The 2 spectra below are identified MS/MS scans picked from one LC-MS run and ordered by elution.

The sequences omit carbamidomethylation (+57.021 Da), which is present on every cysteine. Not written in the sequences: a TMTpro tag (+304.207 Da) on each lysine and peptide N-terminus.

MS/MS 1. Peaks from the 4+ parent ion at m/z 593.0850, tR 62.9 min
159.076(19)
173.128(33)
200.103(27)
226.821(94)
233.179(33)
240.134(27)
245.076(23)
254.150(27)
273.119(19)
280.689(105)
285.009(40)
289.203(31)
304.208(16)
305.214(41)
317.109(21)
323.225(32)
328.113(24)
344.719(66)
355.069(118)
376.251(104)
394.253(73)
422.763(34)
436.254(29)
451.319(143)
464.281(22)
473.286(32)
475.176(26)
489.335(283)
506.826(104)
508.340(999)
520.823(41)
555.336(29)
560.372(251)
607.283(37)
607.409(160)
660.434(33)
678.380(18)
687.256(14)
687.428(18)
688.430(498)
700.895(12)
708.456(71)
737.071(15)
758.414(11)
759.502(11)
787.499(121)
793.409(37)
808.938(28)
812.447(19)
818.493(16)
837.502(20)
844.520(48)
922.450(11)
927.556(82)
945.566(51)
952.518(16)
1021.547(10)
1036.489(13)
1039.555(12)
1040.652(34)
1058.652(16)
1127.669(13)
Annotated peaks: 159.076 is internal GT, 200.103 is internal AQ, 245.076 is internal DE, 273.119 is internal SAN, 304.208 is y3²⁺, 305.214 is whole tag, 317.109 is internal NSD, 376.251 is b1, 451.319 is y1, 489.335 is b2, 508.340 is y2, 560.372 is b3, 607.409 is y3, 660.434 is a4, 688.430 is b4, 708.456 is y4, 759.502 is a5, 787.499 is b5, 837.502 is y5, 844.520 is b6, 927.556 is b7-H2O, 945.566 is b7, 952.518 is y6, 1021.547 is y7-H2O, 1039.555 is y7, 1058.652 is b8, 1127.669 is b9-H2O
Proposed sequence: AIAQVGTISANSDETVGK
Probability: 0.99
Theoretical neutral mass: 2368.3095 Da | Intensity explained: 70% | Backbone bonds with an ion: 15 of 17 | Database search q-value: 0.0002 | Measured neutral mass: 2368.311 Da

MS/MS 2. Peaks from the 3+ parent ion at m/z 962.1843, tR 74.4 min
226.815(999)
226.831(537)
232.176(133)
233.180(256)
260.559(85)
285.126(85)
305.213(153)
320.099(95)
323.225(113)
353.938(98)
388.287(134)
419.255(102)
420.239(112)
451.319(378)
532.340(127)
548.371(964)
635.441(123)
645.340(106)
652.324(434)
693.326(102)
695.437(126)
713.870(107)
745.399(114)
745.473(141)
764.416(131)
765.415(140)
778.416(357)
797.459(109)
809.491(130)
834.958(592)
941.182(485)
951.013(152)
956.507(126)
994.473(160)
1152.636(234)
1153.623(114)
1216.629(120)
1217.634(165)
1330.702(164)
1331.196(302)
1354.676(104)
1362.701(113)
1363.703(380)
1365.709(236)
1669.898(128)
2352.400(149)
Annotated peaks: 305.213 is whole tag, 451.319 is y1, 548.371 is y2, 652.324 is b3, 695.437 is y3, 765.415 is b4, 778.416 is b9²⁺, 809.491 is y4, 834.958 is b10²⁺, 956.507 is y5, 994.473 is b7, 1152.636 is y7-CH4SO, 1216.629 is y7, 1217.634 is b16²⁺
Proposed sequence: TMDIGGDKELPYM[+15.9949]NFPK
Probability: 0.99
Theoretical neutral mass: 2883.5332 Da | Intensity explained: 40% | Backbone bonds with an ion: 10 of 16 | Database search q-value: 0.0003 | Measured neutral mass: 2883.531 Da

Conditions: Protein cleavage by trypsin. Acquisition instrument: Orbitrap Fusion Lumos.